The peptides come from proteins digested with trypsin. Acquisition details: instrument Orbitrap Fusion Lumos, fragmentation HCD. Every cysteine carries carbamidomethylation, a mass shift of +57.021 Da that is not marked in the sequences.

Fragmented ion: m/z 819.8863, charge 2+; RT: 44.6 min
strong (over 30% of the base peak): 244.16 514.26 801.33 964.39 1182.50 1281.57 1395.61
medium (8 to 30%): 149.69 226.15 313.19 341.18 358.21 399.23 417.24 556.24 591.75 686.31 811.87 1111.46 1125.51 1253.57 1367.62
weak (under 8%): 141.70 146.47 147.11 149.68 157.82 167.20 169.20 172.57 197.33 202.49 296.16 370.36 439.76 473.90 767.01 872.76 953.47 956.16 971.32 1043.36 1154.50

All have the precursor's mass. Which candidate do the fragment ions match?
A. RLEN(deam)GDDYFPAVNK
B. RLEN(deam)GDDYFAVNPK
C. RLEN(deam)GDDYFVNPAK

B, that is, RLEN(deam)GDDYFAVNPK. b and y ions matched in the spectrum: 10 for A, 16 for B and 10 for C.

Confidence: 0.99
Labelled peaks:
mz,ion
147.11,y1
226.15,y2-H2O
244.16,y2
341.18,y3-NH3
358.21,y3
399.23,b3
514.26,b4
556.24,b9++
591.75,b10++
686.31,b6
801.33,b7
953.47,y8
964.39,b8
1111.46,b9
1125.51,y10
1154.50,a10
1182.50,b10
1253.57,a11
1281.57,b11
1367.62,a12
1395.61,b12